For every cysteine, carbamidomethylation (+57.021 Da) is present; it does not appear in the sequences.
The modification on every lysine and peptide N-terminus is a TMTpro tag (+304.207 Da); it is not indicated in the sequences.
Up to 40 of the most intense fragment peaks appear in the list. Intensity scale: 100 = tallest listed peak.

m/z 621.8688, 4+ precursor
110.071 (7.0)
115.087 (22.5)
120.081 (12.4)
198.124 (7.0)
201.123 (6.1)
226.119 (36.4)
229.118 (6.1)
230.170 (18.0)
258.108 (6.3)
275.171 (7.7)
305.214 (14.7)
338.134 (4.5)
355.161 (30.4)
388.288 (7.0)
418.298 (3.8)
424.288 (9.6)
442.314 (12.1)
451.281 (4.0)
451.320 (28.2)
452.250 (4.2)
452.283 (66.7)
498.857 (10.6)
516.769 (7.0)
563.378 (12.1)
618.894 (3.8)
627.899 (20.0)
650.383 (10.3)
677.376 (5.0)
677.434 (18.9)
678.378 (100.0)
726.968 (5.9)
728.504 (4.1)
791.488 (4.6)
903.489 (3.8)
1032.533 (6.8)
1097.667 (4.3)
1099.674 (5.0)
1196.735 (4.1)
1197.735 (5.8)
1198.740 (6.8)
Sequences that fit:
- FPEPQEVVEELKK (99%)
Modified residues: only the fixed ones; Precursor error: +0.2 ppm; Intensity explained: 78%; Taxon: Homo sapiens; Neutral mass: 2483.446 Da; Order not shown by the fragments: P2-E3, P4-Q5
Peak labels:
678.378  b3
452.283  b1
226.119  int(PQ)
355.161  int(EPQ)
451.320  y1
627.899  y5++
677.434  y6++
305.214  tag ion
120.081  imm(F)
563.378  y4++
442.314  y2++
498.857  y3++
650.383  a3
424.288  a1
198.124  int(PQ-CO)
1032.533  b6
258.108  int(QE)
229.118  int(EV)
201.123  int(EV-CO)
726.968  y7++
791.488  y8++
618.894  y5-H2O++
903.489  b5

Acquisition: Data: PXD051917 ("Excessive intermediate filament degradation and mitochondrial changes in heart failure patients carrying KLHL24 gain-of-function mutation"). The sample derives from Homo sapiens. Proteins were digested with trypsin. Instrument = Orbitrap Exploris 480; fragmentation = HCD.